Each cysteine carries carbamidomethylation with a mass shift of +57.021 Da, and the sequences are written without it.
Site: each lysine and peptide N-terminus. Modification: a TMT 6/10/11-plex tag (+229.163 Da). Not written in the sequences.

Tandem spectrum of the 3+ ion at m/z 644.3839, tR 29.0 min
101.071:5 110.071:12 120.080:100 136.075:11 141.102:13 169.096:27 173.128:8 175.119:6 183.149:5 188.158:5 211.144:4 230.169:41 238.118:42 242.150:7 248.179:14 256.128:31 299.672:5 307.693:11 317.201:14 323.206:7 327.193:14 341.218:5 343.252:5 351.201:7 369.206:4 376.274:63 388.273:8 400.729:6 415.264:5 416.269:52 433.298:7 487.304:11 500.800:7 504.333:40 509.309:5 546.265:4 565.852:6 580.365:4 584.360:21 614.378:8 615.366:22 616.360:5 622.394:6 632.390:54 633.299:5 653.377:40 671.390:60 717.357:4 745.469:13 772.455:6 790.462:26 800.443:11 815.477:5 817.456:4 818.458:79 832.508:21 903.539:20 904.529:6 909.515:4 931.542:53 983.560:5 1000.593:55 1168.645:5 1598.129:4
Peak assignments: 101.071 is imm. Q | 120.080 is imm. F | 141.102 is int PA-CO | 169.096 is int PA | 183.149 is int LP-CO | 211.144 is int LP | 230.169 is whole tag | 238.118 is int PAS-H2O | 242.150 is int IQ | 256.128 is int PAS | 317.201 is b1 | 376.274 is y1 | 388.273 is a2 | 416.269 is b2 | 487.304 is y2-NH3 | 500.800 is y7^2+ | 504.333 is y2 | 584.360 is b4 | 614.378 is y3-H2O | 615.366 is y3-NH3 | 632.390 is y3 | 653.377 is b5-H2O | 671.390 is b5 | 745.469 is y4 | 790.462 is a6 | 800.443 is b6-H2O | 815.477 is y5-NH3 | 818.458 is b6 | 832.508 is y5 | 903.539 is y6 | 931.542 is b7 | 983.560 is y7-NH3 | 1000.593 is y7 | 1168.645 is b10-H2O
Ranking:
1. SVPASFLPASIQQK | 0.99
Monoisotopic mass: 1930.1293 Da; Matched intensity: 83%; Backbone bonds with an ion: 12 of 13; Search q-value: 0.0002; Precursor neutral mass: 1930.130 Da; Order taken from the database: P3-A4

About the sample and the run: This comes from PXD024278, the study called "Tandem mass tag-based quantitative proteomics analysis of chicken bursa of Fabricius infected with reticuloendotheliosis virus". The biological source of the sample is Gallus gallus. The sample: strain: specific-pathogen-free chicken; material: bursa of Fabricius; fraction: 5. Digestion enzyme: trypsin. The instrument was Q Exactive Plus, and the fragmentation method was HCD.